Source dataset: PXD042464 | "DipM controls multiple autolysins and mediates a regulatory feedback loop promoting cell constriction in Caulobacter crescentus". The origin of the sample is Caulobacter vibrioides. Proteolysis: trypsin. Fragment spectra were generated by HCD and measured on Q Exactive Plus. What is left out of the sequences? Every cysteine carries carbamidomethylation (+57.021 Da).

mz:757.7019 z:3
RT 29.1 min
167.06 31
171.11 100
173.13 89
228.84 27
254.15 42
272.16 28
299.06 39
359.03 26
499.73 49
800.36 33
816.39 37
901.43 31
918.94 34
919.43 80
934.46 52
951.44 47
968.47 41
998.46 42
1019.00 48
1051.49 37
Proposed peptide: GITVSESRQEVSPTYDSLM(ox)R
Estimated probability: 90%
PTMs: oxidation on M19
Molecular formula: C94H155N27O36S
Calculated mass: 2270.0849 Da
Error: -0.4 ppm
Backbone bonds with an ion: 5 of 19
Species: Caulobacter vibrioides
Observed mass: 2270.084 Da
Residues whose order the peaks leave open: G1-I2, V4-S12, P13-T14, Y15-S17, L18-R20
Ion assignments: 171.11 = b_2, 254.15 = b_3-H2O, 272.16 = b_3, 499.73 = y_8^2, 800.36 = y_6, 918.94 = b_17^2, 998.46 = y_8